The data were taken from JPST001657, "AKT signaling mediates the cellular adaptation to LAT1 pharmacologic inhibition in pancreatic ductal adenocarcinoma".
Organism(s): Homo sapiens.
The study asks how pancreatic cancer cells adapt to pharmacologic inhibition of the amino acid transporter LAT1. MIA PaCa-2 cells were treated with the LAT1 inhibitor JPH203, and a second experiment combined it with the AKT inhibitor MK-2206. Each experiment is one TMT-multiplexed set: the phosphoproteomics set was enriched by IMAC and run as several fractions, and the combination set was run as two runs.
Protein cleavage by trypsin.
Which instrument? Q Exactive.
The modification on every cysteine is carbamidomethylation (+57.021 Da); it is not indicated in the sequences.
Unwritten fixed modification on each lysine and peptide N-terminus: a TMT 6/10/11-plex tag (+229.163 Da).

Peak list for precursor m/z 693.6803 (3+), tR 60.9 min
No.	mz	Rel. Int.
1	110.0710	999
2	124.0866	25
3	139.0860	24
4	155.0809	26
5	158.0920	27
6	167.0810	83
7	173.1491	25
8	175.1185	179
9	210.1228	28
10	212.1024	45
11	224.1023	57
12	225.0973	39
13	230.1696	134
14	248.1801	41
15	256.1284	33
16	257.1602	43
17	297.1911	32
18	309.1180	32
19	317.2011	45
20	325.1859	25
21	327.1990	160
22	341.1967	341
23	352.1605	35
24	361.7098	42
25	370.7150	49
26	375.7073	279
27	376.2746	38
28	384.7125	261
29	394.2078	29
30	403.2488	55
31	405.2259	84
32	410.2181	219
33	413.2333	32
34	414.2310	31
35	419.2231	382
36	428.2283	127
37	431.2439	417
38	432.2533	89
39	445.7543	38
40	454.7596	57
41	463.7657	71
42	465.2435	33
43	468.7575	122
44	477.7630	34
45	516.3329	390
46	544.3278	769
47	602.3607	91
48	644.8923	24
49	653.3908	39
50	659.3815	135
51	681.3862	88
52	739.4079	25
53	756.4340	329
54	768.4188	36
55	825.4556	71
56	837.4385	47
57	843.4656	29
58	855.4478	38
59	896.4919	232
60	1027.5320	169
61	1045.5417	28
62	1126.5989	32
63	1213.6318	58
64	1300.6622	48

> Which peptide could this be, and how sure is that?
{"SNIHSSVMAS(+79.97)PGGLSAVR": "99%"}

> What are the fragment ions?
110.0710 imm(H), 155.0809 int(PG), 158.0920 y1-NH3, 175.1185 y1, 212.1024 int(PGG), 225.0973 int(HS), 230.1696 whole tag, 257.1602 y2-NH3, 317.2011 b1, 325.1859 int(PGGL), 341.1967 b4²⁺, 375.7073 b5-H2O²⁺, 384.7125 b5²⁺, 403.2488 a2, 413.2333 b2-H2O, 419.2231 b6-H2O²⁺, 428.2283 b6²⁺, 431.2439 b2, 432.2533 y4, 468.7575 b7-H2O²⁺, 477.7630 b7²⁺, 516.3329 a3, 544.3278 b3, 602.3607 y6, 653.3908 a4, 659.3815 y7, 681.3862 b4, 739.4079 y8-NH3, 756.4340 y8, 768.4188 b5, 825.4556 y9-H3PO4, 837.4385 b6-H2O, 855.4478 b6, 896.4919 y10-H3PO4, 1027.5320 y11-H3PO4, 1126.5989 y12-H3PO4, 1213.6318 y13-H3PO4, 1300.6622 y14-H3PO4

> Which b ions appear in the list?
b1, b2, b3, b4, b5, b6 and b7.

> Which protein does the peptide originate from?
Anillin (ANLN, Q9NQW6), residues 918 to 935.

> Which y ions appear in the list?
y1, y4, y6, y7 and y8.

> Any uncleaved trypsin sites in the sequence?
No site was missed.